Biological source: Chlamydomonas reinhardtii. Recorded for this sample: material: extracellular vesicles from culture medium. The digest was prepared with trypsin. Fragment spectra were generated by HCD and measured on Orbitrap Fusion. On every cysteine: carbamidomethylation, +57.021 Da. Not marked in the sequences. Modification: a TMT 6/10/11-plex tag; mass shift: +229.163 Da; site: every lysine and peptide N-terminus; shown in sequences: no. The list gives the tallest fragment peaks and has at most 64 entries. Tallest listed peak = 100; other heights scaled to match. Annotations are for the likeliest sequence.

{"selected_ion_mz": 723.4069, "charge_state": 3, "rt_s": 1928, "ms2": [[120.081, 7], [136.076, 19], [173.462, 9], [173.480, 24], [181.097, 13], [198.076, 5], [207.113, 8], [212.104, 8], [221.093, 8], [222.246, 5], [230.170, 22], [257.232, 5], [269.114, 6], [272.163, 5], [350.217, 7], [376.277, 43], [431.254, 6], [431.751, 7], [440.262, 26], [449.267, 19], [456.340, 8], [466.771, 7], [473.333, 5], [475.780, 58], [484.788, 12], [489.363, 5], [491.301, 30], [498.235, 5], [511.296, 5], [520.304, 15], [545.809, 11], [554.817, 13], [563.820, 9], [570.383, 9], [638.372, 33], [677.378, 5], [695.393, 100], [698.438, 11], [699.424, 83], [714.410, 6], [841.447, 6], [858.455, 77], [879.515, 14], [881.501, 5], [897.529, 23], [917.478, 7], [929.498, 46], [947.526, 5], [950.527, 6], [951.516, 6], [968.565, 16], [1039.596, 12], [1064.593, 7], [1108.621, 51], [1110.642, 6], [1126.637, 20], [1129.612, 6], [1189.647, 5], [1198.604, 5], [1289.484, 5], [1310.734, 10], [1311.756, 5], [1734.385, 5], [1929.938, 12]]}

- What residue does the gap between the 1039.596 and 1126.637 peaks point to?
  Observed difference: 87.041. Matching residue: serine (S). Residue mass: 87.032.

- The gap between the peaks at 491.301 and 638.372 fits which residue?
  For a gap of 147.071, the match is phenylalanine (F), with residue mass 147.068.

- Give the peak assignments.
  376.28 (y(1) +K) | 491.30 (y(2) +D) | 638.37 (y(3) +F) | 695.39 (y(4) +G) | 858.46 (y(5) +Y) | 929.50 (y(6) +A) | 1129.61 (y(8) +SL) | 456.34 (b(2) +II) | 570.38 (b(3) +N) | 699.42 (b(4) +E) | 897.53 (b(6) +PT) | 968.57 (b(7) +A) | 1039.60 (b(8) +A) | 1126.64 (b(9) +S) | 677.38 (y(4)-18) | 879.52 (b(6)-18) | 1108.62 (b(9)-18) | 221.09 (int(YG)) | 272.16 (int(ASL)) | 120.08 (imm. F) | 136.08 (imm. Y) | 230.17 (tag ion)

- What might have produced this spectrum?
  IINEPTAASLAYGFDK 99%

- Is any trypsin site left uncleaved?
  The peptide contains none.